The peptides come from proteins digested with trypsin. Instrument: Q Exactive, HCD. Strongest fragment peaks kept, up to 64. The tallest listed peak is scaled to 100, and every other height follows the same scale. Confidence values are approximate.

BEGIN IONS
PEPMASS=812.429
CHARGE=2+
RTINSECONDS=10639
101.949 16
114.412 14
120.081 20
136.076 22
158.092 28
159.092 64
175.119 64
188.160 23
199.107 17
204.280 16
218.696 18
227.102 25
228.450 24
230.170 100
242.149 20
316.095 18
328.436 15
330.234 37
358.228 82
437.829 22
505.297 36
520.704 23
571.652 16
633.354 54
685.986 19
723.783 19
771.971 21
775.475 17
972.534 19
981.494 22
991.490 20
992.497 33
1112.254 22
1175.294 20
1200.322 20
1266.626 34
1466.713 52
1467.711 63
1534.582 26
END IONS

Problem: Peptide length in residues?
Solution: Number of residues: 10.

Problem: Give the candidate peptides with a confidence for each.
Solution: [+229.1629]-QFQPEIQWYR
Assignment confidence: very high, 99%

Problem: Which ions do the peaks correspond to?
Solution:
120.081 immonium F
136.076 immonium Y
158.092 y1-NH3+
159.092 immonium W
175.119 y1+
199.107 internal PE-CO
227.102 internal PE
230.170 cleaved tag
242.149 internal IQ
330.234 a1+
358.228 b1+
505.297 b2+
633.354 b3+
972.534 b6+
991.490 y7+
1266.626 y9+

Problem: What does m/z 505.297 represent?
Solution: The annotation at m/z 505.297 is b2+, which stands for the first 2 residues (QF), charge 1+.